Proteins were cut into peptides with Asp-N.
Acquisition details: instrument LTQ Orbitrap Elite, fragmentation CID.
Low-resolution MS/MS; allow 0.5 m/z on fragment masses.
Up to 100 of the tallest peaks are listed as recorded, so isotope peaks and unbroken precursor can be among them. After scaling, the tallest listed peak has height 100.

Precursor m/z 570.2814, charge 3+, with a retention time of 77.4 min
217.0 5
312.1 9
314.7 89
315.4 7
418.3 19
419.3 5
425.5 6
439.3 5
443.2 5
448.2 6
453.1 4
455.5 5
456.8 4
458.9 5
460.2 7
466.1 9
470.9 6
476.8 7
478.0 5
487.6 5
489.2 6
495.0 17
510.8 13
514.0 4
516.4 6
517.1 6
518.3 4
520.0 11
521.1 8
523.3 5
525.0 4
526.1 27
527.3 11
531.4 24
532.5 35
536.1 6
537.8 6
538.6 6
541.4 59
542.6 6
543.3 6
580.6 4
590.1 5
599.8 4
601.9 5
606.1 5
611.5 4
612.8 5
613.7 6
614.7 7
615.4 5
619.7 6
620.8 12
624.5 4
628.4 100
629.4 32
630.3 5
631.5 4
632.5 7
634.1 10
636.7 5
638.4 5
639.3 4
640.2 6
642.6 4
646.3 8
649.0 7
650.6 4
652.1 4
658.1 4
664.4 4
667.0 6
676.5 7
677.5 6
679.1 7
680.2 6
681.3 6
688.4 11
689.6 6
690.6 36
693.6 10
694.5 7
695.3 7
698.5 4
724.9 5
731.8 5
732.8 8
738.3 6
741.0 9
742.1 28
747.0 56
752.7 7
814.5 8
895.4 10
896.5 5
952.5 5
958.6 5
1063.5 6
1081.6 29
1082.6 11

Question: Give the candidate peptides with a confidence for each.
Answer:
  DTIIHWEGEPINRE, probability 99%

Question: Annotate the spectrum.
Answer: 628.4 = y5, 314.7 = y5^2+, 541.4 = b9^2+, 747.0 = y12^2+, 690.6 = y11^2+, 629.4 = y5 iso1, 1081.6 = b9, 531.4 = y4, 418.3 = y3, 1082.6 = b9 iso1, 634.1 = y10^2+, 895.4 = b7, 312.1 = b3-H2O, 814.5 = y7, 952.5 = b8, 419.3 = y3 iso1, 443.2 = b4, 896.5 = b7 iso1

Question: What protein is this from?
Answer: Cell division cycle protein 48 (cdc48, Q9P3A7), residues 199 to 212.

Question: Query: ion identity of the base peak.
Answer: m/z: 628.4 | Ion: y5 | Description: the last 5 residues (PINRE), charge 1+

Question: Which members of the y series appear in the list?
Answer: y3, y4, y5, y7, y10, y11 and y12.